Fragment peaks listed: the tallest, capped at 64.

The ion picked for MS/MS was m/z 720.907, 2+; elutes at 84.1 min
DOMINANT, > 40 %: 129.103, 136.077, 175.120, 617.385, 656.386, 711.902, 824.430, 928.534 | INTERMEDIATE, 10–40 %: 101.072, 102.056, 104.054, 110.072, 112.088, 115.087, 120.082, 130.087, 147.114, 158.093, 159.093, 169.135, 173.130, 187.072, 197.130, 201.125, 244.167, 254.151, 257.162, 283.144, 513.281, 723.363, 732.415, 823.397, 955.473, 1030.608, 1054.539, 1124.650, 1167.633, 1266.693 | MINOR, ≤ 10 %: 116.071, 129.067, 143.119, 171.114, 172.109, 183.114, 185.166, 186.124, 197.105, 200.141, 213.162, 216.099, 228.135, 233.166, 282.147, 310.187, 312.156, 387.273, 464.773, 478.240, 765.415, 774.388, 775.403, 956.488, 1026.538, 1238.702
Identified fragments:
a1: 102.056
Imm-M: 104.054
Imm-R-NH3: 112.088
GI-CO internal: 143.119
y1-NH3: 158.093
PV-CO internal: 169.135
GI internal: 171.114
y1: 175.120
VI-CO internal: 185.166
b2: 187.072
PV internal: 197.130
VI internal: 213.162
GIG internal: 228.135
y2-NH3: 257.162
b3-H2O: 282.147
PVD internal: 312.156
y3: 387.273
y8^2+: 464.773
b9^2+: 478.240
b5: 513.281
y5: 617.385
y12^2+: 656.386
parent-H2O^2+: 711.902
y6: 732.415
b8: 824.430
y8: 928.534
b9: 955.473
b10: 1054.539
b11: 1167.633
a12: 1238.702
b12: 1266.693
Top hit: EGIGRPVDMVIVR
How sure: 0.99
Modifications: none
Elemental formula: C62H109N19O18S
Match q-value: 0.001
Measured neutral mass: 1439.799 Da
Specificity: one end was not made by the enzyme

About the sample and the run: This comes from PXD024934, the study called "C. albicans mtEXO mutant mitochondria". The analysed material came from Candida albicans. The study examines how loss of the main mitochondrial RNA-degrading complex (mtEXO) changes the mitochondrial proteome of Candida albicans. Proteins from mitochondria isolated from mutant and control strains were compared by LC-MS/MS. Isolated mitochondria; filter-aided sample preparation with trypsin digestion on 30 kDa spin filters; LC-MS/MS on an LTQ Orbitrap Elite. Proteins were subjected to digestion with trypsin. Spectra were acquired by HCD fragmentation; the instrument was LTQ Orbitrap Elite.